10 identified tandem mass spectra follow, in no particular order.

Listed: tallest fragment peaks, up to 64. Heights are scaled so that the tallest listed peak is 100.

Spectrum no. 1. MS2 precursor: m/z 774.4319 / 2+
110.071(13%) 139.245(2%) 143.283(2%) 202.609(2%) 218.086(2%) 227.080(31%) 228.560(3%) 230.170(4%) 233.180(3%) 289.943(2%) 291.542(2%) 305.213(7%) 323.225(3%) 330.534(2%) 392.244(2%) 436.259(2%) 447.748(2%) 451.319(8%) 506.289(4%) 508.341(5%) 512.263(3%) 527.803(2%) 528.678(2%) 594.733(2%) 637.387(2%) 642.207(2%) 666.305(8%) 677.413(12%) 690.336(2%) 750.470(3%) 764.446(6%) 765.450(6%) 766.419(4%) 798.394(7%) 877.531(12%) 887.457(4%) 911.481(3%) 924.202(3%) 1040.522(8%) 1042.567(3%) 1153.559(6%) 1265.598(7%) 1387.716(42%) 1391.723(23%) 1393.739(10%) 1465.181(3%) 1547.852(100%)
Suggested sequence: [TMTpro]-SNYELEGK[TMTpro]
Probability correct: 85%
Next best: other (confidence 15%)
Molecular formula: C56[13C]14H112N12[15N]4O22
Cleavages seen: 6 of 7
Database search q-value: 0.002
Stretches of unproven order: Y3-E4
Peak annotations: [(305.21, "tag ion"), (392.24, "b1"), (451.32, "y1"), (506.29, "b2"), (508.34, "y2"), (637.39, "y3"), (750.47, "y4"), (798.39, "b4"), (911.48, "b5"), (1040.52, "b6"), (1042.57, "y6"), (1547.85, "precursor")]

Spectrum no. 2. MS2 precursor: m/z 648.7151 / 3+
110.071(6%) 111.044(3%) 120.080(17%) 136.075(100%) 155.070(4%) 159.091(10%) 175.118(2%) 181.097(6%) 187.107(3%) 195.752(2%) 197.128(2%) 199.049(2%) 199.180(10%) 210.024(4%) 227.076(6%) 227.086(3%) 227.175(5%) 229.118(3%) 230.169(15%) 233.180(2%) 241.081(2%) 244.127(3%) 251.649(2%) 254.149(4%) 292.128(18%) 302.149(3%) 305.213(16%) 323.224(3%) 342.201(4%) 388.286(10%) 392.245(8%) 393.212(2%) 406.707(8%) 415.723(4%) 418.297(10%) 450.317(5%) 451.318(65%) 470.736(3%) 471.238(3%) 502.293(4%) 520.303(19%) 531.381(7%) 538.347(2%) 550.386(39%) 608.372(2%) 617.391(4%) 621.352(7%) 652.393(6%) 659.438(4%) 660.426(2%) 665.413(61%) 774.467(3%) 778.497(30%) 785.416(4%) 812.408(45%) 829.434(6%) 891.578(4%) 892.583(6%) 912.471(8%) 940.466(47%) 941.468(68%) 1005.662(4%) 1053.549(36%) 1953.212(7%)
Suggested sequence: [TMTpro]-SQEYQILLDVK[TMTpro]
Probability correct: 99%
Next best: none
Molecular formula: C76[13C]14H148N16[15N]4O26
Cleavages seen: 9 of 10
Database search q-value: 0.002
From protein: Keratin, type I cytoskeletal 16 (KRT16, P08779)
Stretches of unproven order: E3-Y4
Peak annotations: [(136.08, "Imm-Y"), (199.18, "int. IL-28"), (227.18, "int. IL"), (229.12, "int. LD"), (292.13, "int. YQ"), (305.21, "tag ion"), (342.20, "int. LLD"), (392.25, "b1"), (451.32, "y1"), (502.29, "b2-18"), (520.30, "b2"), (550.39, "y2"), (621.35, "a3"), (665.41, "y3"), (778.50, "y4"), (812.41, "b4"), (891.58, "y5"), (912.47, "a5"), (940.47, "b5"), (1053.55, "b6")]

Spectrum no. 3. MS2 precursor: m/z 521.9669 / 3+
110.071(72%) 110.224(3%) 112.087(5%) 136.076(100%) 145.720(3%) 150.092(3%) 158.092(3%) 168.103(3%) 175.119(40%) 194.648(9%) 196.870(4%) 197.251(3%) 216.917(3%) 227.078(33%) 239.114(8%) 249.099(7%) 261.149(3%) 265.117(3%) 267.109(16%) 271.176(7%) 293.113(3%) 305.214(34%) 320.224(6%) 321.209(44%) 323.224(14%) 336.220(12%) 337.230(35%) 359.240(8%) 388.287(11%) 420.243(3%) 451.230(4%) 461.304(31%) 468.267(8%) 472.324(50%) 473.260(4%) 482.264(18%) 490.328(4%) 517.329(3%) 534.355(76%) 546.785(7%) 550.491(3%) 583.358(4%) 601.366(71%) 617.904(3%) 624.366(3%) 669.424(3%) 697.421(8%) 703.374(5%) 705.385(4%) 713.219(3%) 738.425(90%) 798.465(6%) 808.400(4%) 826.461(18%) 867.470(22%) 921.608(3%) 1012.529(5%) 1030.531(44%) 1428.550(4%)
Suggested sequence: TK[TMTpro]YEHELALR
Probability correct: 99%
Next best: none
Molecular formula: C64[13C]7H115N17[15N]2O20
Cleavages seen: 7 of 9
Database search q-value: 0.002
From protein: Keratin, type I cytoskeletal 16 (KRT16, P08779)
Stretches of unproven order: T1-K2, A8-L9
Peak annotations: [(110.07, "Imm-H"), (112.09, "Imm-R-17"), (136.08, "Imm-Y"), (158.09, "y1-17"), (175.12, "y1"), (239.11, "int. EH-28"), (249.10, "int. EH-18"), (265.12, "int. YE-28"), (267.11, "int. EH"), (271.18, "y2-17"), (293.11, "int. YE"), (305.21, "tag ion"), (359.24, "y3"), (451.23, "int. HELA"), (472.32, "y4"), (473.26, "b5-18(2+)"), (482.26, "b5(2+)"), (517.33, "b2-17"), (534.36, "b2"), (546.79, "b6(2+)"), (583.36, "y5-18"), (601.37, "y5"), (669.42, "a3"), (697.42, "b3"), (738.43, "y6"), (798.47, "a4"), (826.46, "b4"), (867.47, "y7"), (1012.53, "y8-18"), (1030.53, "y8")]

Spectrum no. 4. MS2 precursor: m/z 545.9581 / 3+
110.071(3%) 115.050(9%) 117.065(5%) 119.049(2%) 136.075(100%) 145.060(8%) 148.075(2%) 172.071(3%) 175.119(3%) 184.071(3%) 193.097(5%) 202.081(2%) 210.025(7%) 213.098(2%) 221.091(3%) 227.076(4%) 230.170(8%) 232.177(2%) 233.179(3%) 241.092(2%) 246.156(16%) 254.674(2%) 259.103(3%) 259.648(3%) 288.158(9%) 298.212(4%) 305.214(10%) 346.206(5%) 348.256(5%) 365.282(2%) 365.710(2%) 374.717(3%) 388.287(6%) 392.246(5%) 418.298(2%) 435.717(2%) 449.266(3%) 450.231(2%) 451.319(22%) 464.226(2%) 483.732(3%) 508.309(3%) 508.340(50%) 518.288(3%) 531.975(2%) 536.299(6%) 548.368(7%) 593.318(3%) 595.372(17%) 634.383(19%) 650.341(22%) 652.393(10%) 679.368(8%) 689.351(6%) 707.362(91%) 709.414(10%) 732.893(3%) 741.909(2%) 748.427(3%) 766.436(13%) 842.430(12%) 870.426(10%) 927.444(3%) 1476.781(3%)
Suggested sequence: [TMTpro]-SGSGGGYGGGSGK[TMTpro]
Probability correct: 99%
Next best: none
Molecular formula: C56[13C]14H112N16[15N]4O24
Cleavages seen: 12 of 12
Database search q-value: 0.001
From protein: Keratin, type I cytoskeletal 9 (KRT9, P35527)
Stretches of unproven order: none
Peak annotations: [(115.05, "int. GG"), (117.07, "int. GS-28"), (136.08, "Imm-Y"), (145.06, "int. GS"), (172.07, "int. GGG"), (184.07, "int. GSG-18"), (193.10, "int. GY-28"), (202.08, "int. GSG"), (221.09, "int. GY"), (254.67, "y2(2+)"), (259.10, "int. GSGG"), (305.21, "tag ion"), (346.21, "y5-18(2+)"), (374.72, "y6-18(2+)"), (392.25, "b1"), (449.27, "b2"), (451.32, "y1"), (508.31, "a3"), (508.34, "y2"), (518.29, "b3-18"), (536.30, "b3"), (593.32, "b4"), (595.37, "y3"), (634.38, "y4-18"), (650.34, "b5"), (652.39, "y4"), (679.37, "a6"), (689.35, "b6-18"), (707.36, "b6"), (709.41, "y5"), (748.43, "y6-18"), (766.44, "y6"), (842.43, "a7"), (870.43, "b7"), (927.44, "b8")]

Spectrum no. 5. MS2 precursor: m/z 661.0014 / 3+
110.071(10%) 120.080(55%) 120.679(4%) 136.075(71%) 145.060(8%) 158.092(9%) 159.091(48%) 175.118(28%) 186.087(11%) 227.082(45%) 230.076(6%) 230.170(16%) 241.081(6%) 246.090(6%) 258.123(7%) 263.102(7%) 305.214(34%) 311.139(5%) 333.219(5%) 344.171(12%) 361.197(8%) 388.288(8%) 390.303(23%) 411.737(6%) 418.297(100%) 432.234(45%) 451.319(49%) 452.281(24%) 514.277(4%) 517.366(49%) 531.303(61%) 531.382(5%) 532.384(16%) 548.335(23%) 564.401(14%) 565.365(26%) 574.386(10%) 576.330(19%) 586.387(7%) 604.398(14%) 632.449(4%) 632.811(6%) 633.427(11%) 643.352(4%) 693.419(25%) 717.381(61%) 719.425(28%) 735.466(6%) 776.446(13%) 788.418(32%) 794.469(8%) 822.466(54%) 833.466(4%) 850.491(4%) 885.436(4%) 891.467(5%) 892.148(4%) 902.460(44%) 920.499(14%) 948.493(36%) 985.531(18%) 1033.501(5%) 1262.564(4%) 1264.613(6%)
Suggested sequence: [TMTpro]-IVSDGN[Deamidated]GMNAWVAWR
Probability correct: 98%
Next best: none
Molecular formula: C82[13C]7H134N22[15N]2O25S
Cleavages seen: 14 of 14
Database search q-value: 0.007
From protein: Lysozyme C (LYZ, P00698)
Stretches of unproven order: none
Peak annotations: [(158.09, "y1-17"), (159.09, "Imm-W"), (175.12, "y1"), (186.09, "int. NA"), (230.08, "int. GN[Deamidated]G"), (246.09, "int. MN"), (258.12, "int. AW"), (305.21, "tag ion"), (344.17, "y2-17"), (361.20, "y2"), (390.30, "a1"), (418.30, "b1"), (432.23, "y3"), (514.28, "y4-17"), (517.37, "b2"), (531.30, "y4"), (586.39, "b3-18"), (604.40, "b3"), (717.38, "y5"), (719.43, "b4"), (776.45, "b5"), (788.42, "y6"), (885.44, "y7-17"), (891.47, "b6"), (902.46, "y7"), (920.50, "a7"), (948.49, "b7"), (1033.50, "y8"), (1262.56, "y11"), (1264.61, "b10")]

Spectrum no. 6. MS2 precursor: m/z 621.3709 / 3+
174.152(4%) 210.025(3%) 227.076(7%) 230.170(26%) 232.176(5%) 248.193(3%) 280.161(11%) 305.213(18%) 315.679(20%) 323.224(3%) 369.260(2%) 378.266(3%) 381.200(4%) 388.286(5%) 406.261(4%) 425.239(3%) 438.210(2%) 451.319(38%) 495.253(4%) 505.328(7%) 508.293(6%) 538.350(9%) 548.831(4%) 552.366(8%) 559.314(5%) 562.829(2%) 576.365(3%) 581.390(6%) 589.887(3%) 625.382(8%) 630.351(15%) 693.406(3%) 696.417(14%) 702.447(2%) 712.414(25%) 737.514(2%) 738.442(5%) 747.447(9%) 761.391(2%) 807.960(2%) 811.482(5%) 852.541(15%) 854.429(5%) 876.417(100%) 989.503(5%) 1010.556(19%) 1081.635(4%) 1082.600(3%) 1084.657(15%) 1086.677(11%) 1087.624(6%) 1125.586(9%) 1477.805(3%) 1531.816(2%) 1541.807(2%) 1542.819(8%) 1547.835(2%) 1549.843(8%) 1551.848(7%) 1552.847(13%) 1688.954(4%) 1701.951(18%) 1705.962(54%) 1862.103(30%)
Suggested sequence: [TMTpro]-K[TMTpro]N[Deamidated]GSQWTK[TMTpro]
Probability correct: 98%
Next best: none
Molecular formula: C65[13C]21H139N15[15N]6O23
Cleavages seen: 5 of 7
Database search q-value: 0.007
From protein: Actin-related protein 2/3 complex subunit 1A (Arpc1a, Q99PD4)
Stretches of unproven order: G3-Q5
Peak annotations: [(305.21, "tag ion"), (369.26, "b1(2+)"), (425.24, "y4-17(2+)"), (451.32, "y1"), (552.37, "y2"), (562.83, "b5(2+)"), (737.51, "b1"), (738.44, "y3"), (852.54, "b2"), (1010.56, "y6"), (1125.59, "y7")]

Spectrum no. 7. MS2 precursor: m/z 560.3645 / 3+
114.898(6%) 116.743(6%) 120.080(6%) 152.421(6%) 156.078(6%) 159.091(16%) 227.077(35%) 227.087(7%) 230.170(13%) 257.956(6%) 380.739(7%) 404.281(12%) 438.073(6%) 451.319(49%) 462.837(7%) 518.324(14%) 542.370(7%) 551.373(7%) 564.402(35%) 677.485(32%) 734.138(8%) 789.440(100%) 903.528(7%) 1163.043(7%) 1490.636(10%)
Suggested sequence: [TMTpro]-VNVGDIVIIK[TMTpro] with an M+1 precursor
Probability correct: 99%
Next best: none
Molecular formula: C65[13C]14H138N14[15N]4O20
Cleavages seen: 6 of 9
From protein: Phospholipid-transporting ATPase (Atp8a1, A6JDA0)
Stretches of unproven order: V3-D5, I6-V7
Peak annotations: [(404.28, "b1"), (451.32, "y1"), (518.32, "b2"), (564.40, "y2"), (677.49, "y3"), (789.44, "b5")]

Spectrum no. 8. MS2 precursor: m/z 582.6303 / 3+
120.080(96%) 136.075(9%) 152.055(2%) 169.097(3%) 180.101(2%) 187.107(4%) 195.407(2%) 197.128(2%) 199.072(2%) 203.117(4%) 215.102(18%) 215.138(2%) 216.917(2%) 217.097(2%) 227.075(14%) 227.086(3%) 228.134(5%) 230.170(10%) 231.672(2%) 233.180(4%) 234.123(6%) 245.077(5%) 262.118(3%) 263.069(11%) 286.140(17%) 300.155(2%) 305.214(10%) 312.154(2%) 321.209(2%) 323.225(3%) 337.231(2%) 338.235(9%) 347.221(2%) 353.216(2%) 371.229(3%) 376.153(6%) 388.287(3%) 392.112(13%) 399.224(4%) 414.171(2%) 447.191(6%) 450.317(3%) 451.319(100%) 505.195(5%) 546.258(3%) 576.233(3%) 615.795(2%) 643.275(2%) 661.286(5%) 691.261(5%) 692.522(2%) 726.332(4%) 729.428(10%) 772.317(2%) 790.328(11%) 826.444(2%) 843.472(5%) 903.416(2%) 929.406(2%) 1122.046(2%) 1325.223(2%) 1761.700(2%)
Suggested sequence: VDALM[Oxidation]DEINFMK[TMTpro]
Probability correct: 99%
Next best: none
Molecular formula: C70[13C]7H125N15[15N]2O24S2
Cleavages seen: 9 of 11
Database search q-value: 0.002
Stretches of unproven order: V1-D2, F10-M11
Peak annotations: [(120.08, "Imm-F"), (187.11, "a2"), (215.10, "b2"), (228.13, "int. IN"), (234.12, "int. NF-28"), (245.08, "int. DE"), (262.12, "int. NF"), (263.07, "int. M[Oxidation]D"), (286.14, "b3"), (300.16, "int. DAL"), (305.21, "tag ion"), (371.23, "a4"), (376.15, "int. LM[Oxidation]D"), (392.11, "int. M[Oxidation]DE"), (399.22, "b4"), (447.19, "int. DALM[Oxidation]"), (451.32, "y1"), (505.20, "int. LM[Oxidation]DE"), (546.26, "b5"), (643.28, "b6-18"), (661.29, "b6"), (726.33, "b7-64"), (729.43, "y3"), (772.32, "b7-18"), (790.33, "b7"), (826.44, "y4-17"), (843.47, "y4"), (903.42, "b8")]

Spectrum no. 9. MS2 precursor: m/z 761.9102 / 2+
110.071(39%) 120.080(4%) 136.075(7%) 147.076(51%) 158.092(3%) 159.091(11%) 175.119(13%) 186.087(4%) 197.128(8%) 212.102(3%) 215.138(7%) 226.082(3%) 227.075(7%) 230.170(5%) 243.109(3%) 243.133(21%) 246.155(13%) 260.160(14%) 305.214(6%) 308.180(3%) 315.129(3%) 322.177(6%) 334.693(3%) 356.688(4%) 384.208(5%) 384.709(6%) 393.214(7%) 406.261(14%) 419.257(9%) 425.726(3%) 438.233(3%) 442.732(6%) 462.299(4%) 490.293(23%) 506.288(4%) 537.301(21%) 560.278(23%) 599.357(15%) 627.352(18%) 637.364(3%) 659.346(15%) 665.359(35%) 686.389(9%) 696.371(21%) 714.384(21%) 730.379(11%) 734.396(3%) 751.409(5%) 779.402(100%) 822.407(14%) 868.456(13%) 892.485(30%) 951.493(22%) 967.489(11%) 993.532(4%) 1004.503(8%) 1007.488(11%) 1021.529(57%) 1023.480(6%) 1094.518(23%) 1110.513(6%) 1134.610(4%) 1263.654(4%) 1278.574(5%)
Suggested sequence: [TMTpro]-TMQNLEIELQ
Probability correct: 99%
Next best: none
Molecular formula: C59[13C]7H112N14[15N]2O22S
Cleavages seen: 9 of 9
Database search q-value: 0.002
Stretches of unproven order: none
Peak annotations: [(147.08, "y1"), (243.11, "int. QN"), (243.13, "y2-17"), (260.16, "y2"), (305.21, "tag ion"), (406.26, "b1"), (537.30, "b2"), (637.36, "a3"), (665.36, "b3"), (751.41, "a4"), (779.40, "b4"), (892.49, "b5"), (993.53, "a6"), (1004.50, "b6-17"), (1021.53, "b6"), (1134.61, "b7"), (1263.65, "b8")]

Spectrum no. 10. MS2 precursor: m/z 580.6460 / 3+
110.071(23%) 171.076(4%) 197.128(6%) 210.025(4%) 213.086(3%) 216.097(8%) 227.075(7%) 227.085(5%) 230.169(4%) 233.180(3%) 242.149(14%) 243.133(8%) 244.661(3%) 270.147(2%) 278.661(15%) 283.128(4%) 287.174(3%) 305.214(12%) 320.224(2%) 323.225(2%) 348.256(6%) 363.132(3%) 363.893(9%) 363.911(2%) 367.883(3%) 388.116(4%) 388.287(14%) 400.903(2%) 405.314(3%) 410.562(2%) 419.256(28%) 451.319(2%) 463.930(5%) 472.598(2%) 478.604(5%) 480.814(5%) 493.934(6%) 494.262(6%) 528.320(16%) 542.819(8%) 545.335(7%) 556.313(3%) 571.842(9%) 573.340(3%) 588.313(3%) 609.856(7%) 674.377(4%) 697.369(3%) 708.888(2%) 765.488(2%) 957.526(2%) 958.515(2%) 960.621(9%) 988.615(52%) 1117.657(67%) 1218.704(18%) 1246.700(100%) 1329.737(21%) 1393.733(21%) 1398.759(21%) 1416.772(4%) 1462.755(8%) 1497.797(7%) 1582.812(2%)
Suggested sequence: [TMTpro]-NHK[TMTpro]EEM[Oxidation]SQL
Probability correct: 95%
Next best: none
Molecular formula: C61[13C]14H124N16[15N]4O24S
Cleavages seen: 6 of 8
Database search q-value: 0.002
From protein: Keratin, type I cytoskeletal 9 (KRT9, P35527)
Stretches of unproven order: S7-L9
Peak annotations: [(110.07, "Imm-H"), (216.10, "int. SQ"), (242.15, "y2-18"), (243.13, "y2-17"), (270.15, "b2-17(2+)"), (278.66, "b2(2+)"), (305.21, "tag ion"), (363.13, "int. M[Oxidation]SQ"), (419.26, "b1"), (528.32, "a2"), (556.31, "b2"), (697.37, "b6(2+)"), (960.62, "a3"), (988.62, "b3"), (1117.66, "b4"), (1218.70, "a5"), (1246.70, "b5"), (1329.74, "b6-64"), (1393.73, "b6"), (1416.77, "b7-64"), (1462.76, "b7-18")]

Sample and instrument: Taxonomy: Rattus norvegicus. Proteolysis was carried out with trypsin. Spectrometer: Orbitrap Exploris 480. Processing: isotope clusters collapsed and converted to charge 1; other peaks left as measured.